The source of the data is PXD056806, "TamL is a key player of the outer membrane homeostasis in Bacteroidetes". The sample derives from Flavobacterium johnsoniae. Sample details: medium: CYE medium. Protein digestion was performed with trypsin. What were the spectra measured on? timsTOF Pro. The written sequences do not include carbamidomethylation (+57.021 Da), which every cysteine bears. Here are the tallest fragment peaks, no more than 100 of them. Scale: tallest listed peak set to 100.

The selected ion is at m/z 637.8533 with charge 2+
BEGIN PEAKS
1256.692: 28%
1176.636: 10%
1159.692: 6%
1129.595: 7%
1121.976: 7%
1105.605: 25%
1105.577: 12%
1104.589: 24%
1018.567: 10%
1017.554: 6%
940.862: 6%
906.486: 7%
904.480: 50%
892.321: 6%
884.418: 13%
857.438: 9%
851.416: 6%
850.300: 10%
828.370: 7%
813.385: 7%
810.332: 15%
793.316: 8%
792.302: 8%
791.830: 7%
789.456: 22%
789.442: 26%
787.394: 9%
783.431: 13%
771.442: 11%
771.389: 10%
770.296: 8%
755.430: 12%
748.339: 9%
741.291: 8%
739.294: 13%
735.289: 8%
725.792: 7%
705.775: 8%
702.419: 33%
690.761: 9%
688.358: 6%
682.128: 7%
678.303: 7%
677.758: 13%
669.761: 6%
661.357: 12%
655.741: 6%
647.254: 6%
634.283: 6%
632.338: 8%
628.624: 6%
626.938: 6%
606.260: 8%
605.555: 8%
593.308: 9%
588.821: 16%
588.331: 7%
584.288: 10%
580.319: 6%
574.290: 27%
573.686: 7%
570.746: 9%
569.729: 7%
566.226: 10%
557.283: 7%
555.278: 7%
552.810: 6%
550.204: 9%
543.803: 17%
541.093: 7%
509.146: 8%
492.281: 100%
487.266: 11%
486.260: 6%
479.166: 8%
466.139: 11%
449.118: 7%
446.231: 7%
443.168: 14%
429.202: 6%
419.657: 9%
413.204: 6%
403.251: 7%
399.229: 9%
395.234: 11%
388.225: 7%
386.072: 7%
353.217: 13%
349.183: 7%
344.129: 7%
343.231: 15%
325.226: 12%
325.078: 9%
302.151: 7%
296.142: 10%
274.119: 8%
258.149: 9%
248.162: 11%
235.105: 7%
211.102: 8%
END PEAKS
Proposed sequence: VASLDSPIPFTK (0.99)
Modifications: none
Chemical formula: C59H95N13O18
Monoisotopic mass: 1273.6918 Da
Precursor error: +0.2 ppm
Precursor neutral mass: 1273.692 Da
Assignments: y(2) = 248.162; b(3) = 258.149; b(4)-18 = 353.217; y(3) = 395.234; int(LDSP) = 413.204; b(5) = 486.260; y(4) = 492.281; y(10)-18^2 = 543.803; y(10)^2 = 552.810; b(6)-18 = 555.278; y(5)-17 = 588.331; y(6) = 702.419; a(8) = 755.430; y(7)-18 = 771.442; b(8) = 783.431; y(7) = 789.456; y(8) = 904.480; y(9) = 1017.554; y(10) = 1104.589